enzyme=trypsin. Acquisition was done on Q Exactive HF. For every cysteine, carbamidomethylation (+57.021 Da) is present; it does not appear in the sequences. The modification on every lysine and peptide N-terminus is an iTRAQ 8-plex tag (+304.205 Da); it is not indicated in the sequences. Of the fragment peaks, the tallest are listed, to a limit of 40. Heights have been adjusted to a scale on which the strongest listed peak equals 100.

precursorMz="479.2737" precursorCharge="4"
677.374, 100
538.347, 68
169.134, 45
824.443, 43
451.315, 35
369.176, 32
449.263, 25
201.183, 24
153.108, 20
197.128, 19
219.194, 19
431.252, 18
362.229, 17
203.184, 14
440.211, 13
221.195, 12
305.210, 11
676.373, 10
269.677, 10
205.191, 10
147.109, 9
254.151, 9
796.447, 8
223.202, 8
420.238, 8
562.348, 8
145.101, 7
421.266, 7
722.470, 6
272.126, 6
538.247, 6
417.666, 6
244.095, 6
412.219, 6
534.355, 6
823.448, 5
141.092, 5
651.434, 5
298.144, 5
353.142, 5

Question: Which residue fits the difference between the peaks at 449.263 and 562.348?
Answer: The gap comes to 113.085. The residue that fits is leucine or isoleucine (L/I), residue mass 113.084.

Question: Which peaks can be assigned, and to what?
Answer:
int(PV-CO)	169.13
int(PV)	197.13
int(PVG)	254.15
y2(2+)	269.68
tag ion	305.21
b1	362.23
int(PVGD)	369.18
a2	421.27
b2-H2O	431.25
int(PVGDA)	440.21
b2	449.26
y1	451.32
a3	534.36
y2	538.35
b3	562.35
y3	651.43
b4	677.37
y4	722.47
a5	796.45
b5	824.44

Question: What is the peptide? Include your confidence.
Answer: {"GSLDFPVGDAISK": "confident"}

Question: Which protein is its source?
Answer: Uncharacterized protein (LOC102189753, A0A452FKE5), residues 898 to 910; it is shared, with other genes numbering 1.

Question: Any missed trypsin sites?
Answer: Count: 0.

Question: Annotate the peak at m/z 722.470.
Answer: That's y4 at m/z 722.470, in other words the last 4 residues (AISK), charge 1+.

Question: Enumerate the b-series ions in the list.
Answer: b1, b2, b3, b4 and b5.